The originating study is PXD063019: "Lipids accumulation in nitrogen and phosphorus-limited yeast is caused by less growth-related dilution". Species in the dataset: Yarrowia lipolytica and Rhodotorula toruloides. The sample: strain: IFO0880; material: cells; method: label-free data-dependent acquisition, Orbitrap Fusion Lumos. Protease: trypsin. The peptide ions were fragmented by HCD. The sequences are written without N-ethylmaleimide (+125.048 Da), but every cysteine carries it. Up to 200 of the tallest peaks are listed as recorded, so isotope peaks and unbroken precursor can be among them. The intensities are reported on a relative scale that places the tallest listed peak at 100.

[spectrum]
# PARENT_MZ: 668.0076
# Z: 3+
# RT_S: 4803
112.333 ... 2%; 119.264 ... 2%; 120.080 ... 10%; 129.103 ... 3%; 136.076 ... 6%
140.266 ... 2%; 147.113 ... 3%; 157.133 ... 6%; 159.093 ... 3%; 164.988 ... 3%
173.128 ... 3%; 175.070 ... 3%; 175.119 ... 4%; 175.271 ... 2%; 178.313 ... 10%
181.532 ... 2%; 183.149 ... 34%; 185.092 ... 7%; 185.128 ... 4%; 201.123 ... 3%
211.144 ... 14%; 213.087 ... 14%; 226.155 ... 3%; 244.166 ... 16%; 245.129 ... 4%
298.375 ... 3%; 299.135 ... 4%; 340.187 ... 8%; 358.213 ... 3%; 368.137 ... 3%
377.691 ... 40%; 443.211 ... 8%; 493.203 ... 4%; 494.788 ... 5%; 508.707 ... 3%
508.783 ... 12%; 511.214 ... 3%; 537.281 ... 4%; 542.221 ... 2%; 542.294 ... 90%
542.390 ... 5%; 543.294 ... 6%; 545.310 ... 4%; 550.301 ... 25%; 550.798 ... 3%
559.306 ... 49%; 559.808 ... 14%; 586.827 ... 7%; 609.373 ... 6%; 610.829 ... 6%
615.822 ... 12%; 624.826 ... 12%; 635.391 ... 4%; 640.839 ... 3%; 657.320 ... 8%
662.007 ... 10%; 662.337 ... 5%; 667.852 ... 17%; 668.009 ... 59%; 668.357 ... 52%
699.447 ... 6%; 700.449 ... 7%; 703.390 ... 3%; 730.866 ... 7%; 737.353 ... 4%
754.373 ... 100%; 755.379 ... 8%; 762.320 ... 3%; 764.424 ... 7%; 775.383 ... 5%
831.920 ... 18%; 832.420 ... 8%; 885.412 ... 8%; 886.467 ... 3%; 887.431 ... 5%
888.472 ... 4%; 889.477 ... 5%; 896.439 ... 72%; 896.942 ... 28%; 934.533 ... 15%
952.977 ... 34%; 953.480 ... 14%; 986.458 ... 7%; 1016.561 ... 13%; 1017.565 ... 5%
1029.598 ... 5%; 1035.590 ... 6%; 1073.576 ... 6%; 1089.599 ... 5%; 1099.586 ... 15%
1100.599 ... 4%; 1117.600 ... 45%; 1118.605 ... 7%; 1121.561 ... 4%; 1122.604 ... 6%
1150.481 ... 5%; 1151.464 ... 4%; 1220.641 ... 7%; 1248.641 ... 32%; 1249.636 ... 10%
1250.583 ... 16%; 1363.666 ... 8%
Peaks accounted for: 147.113 is y1 +K | 244.166 is y2 +P | 358.213 is y3 +N | 542.294 is y5 +PS | 657.320 is y6 +D | 754.373 is y7 +P | 377.691 is y7²⁺ | 885.412 is y8 +M | 443.211 is y8²⁺ | 986.458 is y9 +T | 775.383 is y13²⁺ | 831.920 is y14²⁺ +I | 896.439 is y15²⁺ +E | 952.977 is y16²⁺ +L | 211.144 is b2 +PL | 340.187 is b3 +E | 609.373 is b5 +IR | 1016.561 is b8 +PFY | 508.783 is b8²⁺ | 1117.600 is b9 +T | 559.306 is b9²⁺ | 1248.641 is b10 +M | 624.826 is b10²⁺ | 730.866 is b12²⁺ +PD | 129.103 is y1-H2O | 226.155 is y2-H2O | 737.353 is y7-NH3 | 887.431 is y15-H2O²⁺ | 1099.586 is b9-H2O | 550.301 is b9-H2O²⁺ | 615.822 is b10-H2O²⁺ | 183.149 is a2 | 662.007 is prec-H2O³⁺ | 668.009 is prec³⁺ | 185.092 is int. PS | 213.087 is int. PD | 245.129 is int. PF | 299.135 is int. PSN | 511.214 is int. PDPSN | 120.080 is imm(F) | 136.076 is imm(Y) | 543.294 is y5 isotope | 550.798 is b9-H2O²⁺ isotope | 559.808 is b9²⁺ isotope | 662.337 is prec-H2O³⁺ isotope | 755.379 is y7 isotope | 832.420 is y14²⁺ isotope | 896.942 is y15²⁺ isotope | 953.480 is y16²⁺ isotope | 1017.565 is b8 isotope | 1100.599 is b9-H2O isotope | 1118.605 is b9 isotope | 1249.636 is b10 isotope
Possible identities:
  PLEIRPFYTMPDPSNPK (0.99)
Calculated mass: 2001.0030 Da | Mass error: -1.0 ppm | Matched intensity: 76% | Backbone bonds with an ion: 13 of 16 | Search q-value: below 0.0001 | Neutral mass: 2001.001 Da | Termini: one end was not made by the enzyme